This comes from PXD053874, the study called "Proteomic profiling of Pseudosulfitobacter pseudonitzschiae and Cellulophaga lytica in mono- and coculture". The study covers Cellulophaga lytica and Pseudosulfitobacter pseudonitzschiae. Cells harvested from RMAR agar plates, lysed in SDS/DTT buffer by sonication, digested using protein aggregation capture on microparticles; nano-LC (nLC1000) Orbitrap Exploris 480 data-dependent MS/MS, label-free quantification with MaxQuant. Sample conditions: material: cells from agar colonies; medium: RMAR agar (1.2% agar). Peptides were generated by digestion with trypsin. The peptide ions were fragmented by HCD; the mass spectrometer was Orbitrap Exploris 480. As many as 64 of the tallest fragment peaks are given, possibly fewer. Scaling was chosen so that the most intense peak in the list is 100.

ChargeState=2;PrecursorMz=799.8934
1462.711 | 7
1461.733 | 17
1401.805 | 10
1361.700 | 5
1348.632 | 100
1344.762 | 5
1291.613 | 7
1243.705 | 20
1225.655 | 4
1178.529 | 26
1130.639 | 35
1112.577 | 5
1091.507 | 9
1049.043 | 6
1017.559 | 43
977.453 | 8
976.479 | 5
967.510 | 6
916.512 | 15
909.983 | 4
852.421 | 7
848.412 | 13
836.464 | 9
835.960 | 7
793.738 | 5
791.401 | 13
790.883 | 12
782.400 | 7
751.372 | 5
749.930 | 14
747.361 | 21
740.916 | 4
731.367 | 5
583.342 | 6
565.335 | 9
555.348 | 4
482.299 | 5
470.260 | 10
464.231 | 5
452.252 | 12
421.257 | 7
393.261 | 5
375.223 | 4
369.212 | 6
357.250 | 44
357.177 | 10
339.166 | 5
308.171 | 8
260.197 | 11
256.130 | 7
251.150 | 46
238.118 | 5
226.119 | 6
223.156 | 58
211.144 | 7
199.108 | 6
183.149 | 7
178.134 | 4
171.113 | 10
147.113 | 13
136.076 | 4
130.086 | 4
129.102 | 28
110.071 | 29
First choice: HIGLSNETPWGTMR (99%)
Elemental formula: C69H107N21O21S | Theoretical neutral mass: 1597.7671 Da | Mass error: +3.2 ppm | Matched intensity: 47% | Backbone bonds with an ion: 9 of 13 | Neutral mass: 1597.772 Da | Order taken from the database: P9-W10, G11-R14
Assignments: 464.23 y4, 747.36 y6, 848.41 y7, 977.45 y8, 1091.51 y9, 1178.53 y10, 1291.61 y11, 1348.63 y12, 1461.73 y13, 731.37 y13++, 251.15 b2, 308.17 b3, 421.26 b4, 751.37 b7, 852.42 b8, 223.16 a2, 393.26 a4, 790.88 p-H2O++, 171.11 internal IG, 110.07 imm(H)
Another precursor seems to contribute: TPGTLITSNTSGIPIK, 2+, precursor 800.45. Ions: 147.11 y1, 199.11 b2, 256.13 b3, 260.20 y2, 357.18 b4, 357.25 y3, 470.26 b5, 583.34 b6, 916.51 y9, 1017.56 y10, 1130.64 y11, 1401.81 y14